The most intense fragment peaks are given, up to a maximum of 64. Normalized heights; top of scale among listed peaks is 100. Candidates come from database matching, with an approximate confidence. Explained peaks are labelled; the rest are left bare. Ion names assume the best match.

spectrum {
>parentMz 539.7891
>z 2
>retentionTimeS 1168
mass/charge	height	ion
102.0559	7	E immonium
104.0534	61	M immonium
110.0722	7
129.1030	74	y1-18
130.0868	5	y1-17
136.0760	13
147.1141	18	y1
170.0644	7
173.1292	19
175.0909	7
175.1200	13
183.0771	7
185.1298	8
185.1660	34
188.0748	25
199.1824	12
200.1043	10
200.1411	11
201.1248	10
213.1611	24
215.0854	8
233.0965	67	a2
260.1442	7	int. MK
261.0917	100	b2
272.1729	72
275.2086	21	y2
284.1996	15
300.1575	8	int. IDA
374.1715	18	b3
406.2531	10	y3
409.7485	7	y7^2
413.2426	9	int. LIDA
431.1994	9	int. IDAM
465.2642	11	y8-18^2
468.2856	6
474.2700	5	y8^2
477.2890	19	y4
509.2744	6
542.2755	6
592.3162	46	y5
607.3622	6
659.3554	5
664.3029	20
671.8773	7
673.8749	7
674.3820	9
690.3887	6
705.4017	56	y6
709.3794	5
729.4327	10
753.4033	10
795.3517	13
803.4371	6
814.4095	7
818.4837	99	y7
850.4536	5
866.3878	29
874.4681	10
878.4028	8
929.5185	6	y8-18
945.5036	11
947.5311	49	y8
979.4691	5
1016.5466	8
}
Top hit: MELIDAMKK (prob. 99%)
Mass error: +6.9 ppm; Intensity explained: 58%; Backbone bonds with an ion: 8 of 8; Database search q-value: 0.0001; Neutral mass: 1077.564 Da; Order taken from the database: none
Apparently also in the isolation window: VLAMGGYDPR [z=2] - 175.1200 [y1], 213.1611 [b2], 272.1729 [y2], 284.1996 [b3], 795.3517 [y7], 866.3878 [y8], 979.4691 [y9]

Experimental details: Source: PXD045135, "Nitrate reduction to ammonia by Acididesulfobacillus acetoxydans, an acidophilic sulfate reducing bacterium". The sample originates from Acididesulfobacillus acetoxydans. Peptides were produced with trypsin as the protease. Acquisition: HCD on Orbitrap Exploris 480.